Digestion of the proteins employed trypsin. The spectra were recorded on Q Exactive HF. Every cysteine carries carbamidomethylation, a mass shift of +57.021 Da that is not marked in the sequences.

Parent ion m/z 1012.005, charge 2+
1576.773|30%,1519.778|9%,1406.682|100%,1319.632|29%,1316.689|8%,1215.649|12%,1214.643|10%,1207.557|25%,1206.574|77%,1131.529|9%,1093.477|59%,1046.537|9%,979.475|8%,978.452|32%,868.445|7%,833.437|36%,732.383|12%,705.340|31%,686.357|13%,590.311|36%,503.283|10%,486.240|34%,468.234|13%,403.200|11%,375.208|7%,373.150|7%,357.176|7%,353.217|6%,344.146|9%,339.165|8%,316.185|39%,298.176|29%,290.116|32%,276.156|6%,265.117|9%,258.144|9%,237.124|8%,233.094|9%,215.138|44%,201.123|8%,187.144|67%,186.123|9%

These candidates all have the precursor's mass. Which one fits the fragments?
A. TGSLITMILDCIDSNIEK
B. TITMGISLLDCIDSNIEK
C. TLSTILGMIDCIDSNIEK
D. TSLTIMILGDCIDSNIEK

Which one? B, TITMGISLLDCIDSNIEK.

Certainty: 99%
Annotation:
276.156  y2
503.283  y4
590.311  y5
705.340  y6
978.452  y8
1093.477  y9
1206.574  y10
1319.632  y11
1406.682  y12
1519.778  y13
1576.773  y14
215.138  b2
316.185  b3
258.144  y2-H2O
298.176  b3-H2O
486.240  b5-H2O
686.357  b7-H2O
187.144  a2
201.123  IS internal
233.094  TM internal
290.116  TMG internal
339.165  NIE-H2O internal
357.176  NIE internal
403.200  ITMG internal